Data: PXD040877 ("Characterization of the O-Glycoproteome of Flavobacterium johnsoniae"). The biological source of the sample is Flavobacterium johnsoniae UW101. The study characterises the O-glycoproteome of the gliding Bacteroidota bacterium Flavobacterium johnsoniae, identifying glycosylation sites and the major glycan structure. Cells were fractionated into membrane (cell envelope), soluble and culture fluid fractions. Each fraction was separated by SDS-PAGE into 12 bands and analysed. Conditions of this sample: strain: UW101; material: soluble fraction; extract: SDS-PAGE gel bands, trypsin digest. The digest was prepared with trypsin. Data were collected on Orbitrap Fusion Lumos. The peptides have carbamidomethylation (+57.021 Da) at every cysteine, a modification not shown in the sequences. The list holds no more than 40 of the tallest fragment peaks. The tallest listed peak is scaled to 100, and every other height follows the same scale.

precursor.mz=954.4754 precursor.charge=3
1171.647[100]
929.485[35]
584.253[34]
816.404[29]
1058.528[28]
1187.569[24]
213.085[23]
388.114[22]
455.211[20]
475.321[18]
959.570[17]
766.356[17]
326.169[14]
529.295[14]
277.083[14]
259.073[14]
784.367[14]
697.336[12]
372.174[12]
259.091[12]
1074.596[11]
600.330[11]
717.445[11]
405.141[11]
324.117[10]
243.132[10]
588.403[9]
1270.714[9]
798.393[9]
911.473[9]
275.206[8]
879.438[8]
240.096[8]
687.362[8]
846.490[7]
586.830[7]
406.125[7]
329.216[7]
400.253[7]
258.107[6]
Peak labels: 213.085: int(PD), 240.096: int(EQ-H2O), 243.132: int(EI), 258.107: int(EQ), 259.073: int(EM[Oxidation]-H2O), 259.091: int(EE), 275.206: y2, 277.083: int(EM[Oxidation]), 326.169: int(PDL), 329.216: b3, 372.174: int(EIE), 388.114: int(EEM[Oxidation]-H2O), 400.253: b4, 405.141: int(M[Oxidation]EQ), 406.125: int(EEM[Oxidation]), 455.211: int(PDLE), 475.321: y4, 529.295: b5, 584.253: int(PDLEE), 588.403: y5, 600.330: b6, 687.362: b7, 697.336: int(PDLEEI), 717.445: y6, 798.393: b8-H2O, 816.404: b8, 846.490: y7, 911.473: b9-H2O, 929.485: b9, 959.570: y8, 1058.528: b10, 1074.596: y9, 1171.647: y10, 1187.569: b11, 1270.714: y11
Sequence: KSIAEASEIEEM[Oxidation]EQVPDLEEISLKK
Conf.: 0.99
PTMs: oxidation on M12
Formula: C122H205N29O47S
Mass error: -7.7 ppm
Share of listed intensity explained: 91%
Bond coverage: 18 of 24
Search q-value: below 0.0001
From protein: Response regulator receiver protein (Fjoh_1291, A5FKE6)
Taxon: Flavobacterium johnsoniae
Observed mass: 2860.404 Da
Order taken from the database: K1-I3, M12-Q14, S22-L23